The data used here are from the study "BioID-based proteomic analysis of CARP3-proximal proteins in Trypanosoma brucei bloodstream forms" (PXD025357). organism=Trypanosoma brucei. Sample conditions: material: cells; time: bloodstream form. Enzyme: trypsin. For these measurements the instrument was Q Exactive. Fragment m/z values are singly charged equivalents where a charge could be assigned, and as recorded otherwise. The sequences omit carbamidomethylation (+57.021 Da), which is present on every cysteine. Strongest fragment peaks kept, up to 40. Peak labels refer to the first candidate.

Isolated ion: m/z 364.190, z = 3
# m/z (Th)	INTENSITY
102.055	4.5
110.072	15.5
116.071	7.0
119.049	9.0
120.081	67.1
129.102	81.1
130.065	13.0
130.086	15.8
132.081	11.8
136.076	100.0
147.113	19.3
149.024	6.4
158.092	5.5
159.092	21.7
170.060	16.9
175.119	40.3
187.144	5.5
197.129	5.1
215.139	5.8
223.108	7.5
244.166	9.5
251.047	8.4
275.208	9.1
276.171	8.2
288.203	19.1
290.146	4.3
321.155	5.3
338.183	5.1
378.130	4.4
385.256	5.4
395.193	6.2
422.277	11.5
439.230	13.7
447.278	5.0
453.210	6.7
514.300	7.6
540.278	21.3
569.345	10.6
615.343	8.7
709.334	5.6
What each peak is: 120.08 = immonium F; 129.10 = y1-18; 130.09 = y1-17; 136.08 = immonium Y; 147.11 = y1; 275.21 = y2; 378.13 = int DDF; 422.28 = y3; 569.35 = y4
Suggested sequence: YKDDFFKK
ID confidence: 0.99
Next best: none found
PTMs: none
Monoisotopic mass: 1089.5495 Da
Share of listed intensity explained: 50%
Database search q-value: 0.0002
Protein: Dihydrolipoamide acetyltransferase component of pyruvate dehydrogenase complex (Tb11.01.3550, Q383B2)
Protein's organism: Trypanosoma brucei
Observed mass: 1089.548 Da
Residues whose order the peaks leave open: Y1-D4